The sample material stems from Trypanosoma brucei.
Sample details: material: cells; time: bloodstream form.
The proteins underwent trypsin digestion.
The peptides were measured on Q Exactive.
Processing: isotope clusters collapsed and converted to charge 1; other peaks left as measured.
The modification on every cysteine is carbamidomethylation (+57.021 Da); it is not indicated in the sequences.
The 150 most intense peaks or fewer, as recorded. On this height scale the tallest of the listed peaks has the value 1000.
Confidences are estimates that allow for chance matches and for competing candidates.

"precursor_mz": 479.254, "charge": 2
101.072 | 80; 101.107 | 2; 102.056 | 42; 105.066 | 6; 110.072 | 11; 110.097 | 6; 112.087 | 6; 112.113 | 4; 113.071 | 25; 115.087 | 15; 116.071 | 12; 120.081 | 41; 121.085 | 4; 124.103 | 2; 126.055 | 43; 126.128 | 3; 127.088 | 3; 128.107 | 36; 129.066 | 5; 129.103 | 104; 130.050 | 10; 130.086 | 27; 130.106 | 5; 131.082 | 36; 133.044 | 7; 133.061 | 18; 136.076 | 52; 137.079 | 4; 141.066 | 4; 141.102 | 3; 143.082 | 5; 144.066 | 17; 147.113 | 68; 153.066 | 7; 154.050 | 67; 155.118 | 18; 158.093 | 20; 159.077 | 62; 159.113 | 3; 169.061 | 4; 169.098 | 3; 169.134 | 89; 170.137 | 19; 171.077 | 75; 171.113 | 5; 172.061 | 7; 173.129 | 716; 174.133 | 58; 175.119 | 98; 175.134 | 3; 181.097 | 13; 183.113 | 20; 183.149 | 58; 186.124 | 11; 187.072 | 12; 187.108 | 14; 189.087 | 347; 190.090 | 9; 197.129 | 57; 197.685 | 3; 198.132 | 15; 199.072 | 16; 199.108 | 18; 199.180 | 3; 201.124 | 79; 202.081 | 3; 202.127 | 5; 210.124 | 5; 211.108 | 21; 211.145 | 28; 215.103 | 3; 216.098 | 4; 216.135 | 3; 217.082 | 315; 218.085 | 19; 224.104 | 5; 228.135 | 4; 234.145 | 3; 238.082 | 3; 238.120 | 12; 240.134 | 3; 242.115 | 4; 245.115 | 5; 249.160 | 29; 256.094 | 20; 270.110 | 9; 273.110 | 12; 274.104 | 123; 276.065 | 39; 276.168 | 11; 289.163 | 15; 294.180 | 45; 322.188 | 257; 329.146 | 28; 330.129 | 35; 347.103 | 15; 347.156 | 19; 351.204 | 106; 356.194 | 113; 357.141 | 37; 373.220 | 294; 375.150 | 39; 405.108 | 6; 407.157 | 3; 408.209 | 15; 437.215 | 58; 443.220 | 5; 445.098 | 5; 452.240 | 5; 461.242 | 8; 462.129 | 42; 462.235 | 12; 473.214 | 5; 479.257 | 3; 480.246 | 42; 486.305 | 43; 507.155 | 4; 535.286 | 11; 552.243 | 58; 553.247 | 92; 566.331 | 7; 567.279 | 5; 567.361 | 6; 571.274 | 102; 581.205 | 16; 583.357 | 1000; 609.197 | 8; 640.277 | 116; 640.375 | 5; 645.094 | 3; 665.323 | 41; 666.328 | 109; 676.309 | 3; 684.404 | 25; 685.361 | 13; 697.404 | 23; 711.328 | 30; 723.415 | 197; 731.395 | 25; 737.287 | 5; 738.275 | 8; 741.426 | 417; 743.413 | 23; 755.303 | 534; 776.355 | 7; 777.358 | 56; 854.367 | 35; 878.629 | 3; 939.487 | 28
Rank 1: SEGTPIPTR - secure, 99%
Modified residues: none
Calculated mass: 956.4927 Da
Bonds covered: 7 of 8
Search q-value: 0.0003
Source protein: Uncharacterized protein (Tb10.61.0540, Q387T8)
Residues: 3-11
Fragment ions:
  175.12 y1 +R
  276.17 y2 +T
  373.22 y3 +P
  486.31 y4 +I
  583.36 y5 +P
  684.40 y6 +T
  741.43 y7 +G
  217.08 b2 +SE
  274.10 b3 +G
  375.15 b4 +T
  158.09 y1-NH3
  356.19 y3-NH3
  566.33 y5-NH3
  723.42 y7-H2O
  199.07 b2-H2O
  256.09 b3-H2O
  357.14 b4-H2O
  567.28 b6-H2O
  189.09 a2
  347.16 a4
  479.26 p(2+)
  131.08 internal GT-CO
  141.07 internal GT-H2O
  159.08 internal GT
  169.06 internal EG-H2O
  171.11 internal TP-CO
  181.10 internal TP-H2O
  183.15 internal PI-CO
  187.07 internal EG
  199.11 internal TP
  211.15 internal PI
  102.06 Imm-E
  112.09 Imm-R-NH3
  190.09 a2 M+1
  218.09 b2 M+1